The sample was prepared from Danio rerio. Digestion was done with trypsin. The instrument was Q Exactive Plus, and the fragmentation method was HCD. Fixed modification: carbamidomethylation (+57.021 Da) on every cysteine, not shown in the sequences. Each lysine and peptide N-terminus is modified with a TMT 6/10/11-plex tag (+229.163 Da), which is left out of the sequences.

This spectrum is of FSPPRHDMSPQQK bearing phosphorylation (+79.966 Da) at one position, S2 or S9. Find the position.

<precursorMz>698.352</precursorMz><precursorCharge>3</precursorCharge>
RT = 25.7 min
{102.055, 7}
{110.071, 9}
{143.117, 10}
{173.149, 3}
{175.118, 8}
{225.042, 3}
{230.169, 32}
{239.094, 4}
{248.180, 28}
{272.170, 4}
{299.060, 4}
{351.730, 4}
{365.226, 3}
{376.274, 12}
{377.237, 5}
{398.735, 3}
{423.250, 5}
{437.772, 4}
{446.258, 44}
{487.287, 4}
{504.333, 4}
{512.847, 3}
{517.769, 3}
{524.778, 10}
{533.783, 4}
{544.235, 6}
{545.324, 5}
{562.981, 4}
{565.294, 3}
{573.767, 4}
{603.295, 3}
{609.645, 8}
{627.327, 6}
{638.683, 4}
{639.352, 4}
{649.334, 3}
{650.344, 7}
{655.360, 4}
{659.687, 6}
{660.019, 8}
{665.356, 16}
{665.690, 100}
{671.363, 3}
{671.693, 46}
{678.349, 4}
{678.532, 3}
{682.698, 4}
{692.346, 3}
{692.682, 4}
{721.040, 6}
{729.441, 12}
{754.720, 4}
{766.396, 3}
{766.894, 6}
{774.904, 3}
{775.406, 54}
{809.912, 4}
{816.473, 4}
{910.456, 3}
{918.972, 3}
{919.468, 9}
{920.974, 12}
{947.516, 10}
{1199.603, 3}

A fit to b(2) at 544.235, y(11)^2 at 775.406 and y(6) at 947.516 is obtained with S2 and not with S9. The modification is placed on S2, which gives FS(+79.97)PPRHDMSPQQK.

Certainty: high
Ion assignments:
m/z 665.690: parent-H3PO4^3
m/z 775.406: y(11)^2
m/z 446.258: b(2)-H3PO4
m/z 230.169: whole tag
m/z 376.274: y(1)
m/z 729.441: y(4)
m/z 947.516: y(6)
m/z 524.778: b(7)-H3PO4^2
m/z 110.071: imm. H
m/z 766.894: y(11)-NH3^2
m/z 544.235: b(2)
m/z 377.237: b(1)
m/z 816.473: y(5)
m/z 692.682: parent-H2O^3 isotope
m/z 504.333: y(2)
m/z 678.349: y(9)^2
m/z 809.912: y(12)-H3PO4^2
m/z 573.767: b(7)^2
m/z 398.735: b(5)-H3PO4^2
m/z 603.295: int(PPRHD)
m/z 692.346: parent-H2O^3
m/z 1199.603: y(8)
m/z 766.396: y(11)-H2O^2
m/z 365.226: y(4)^2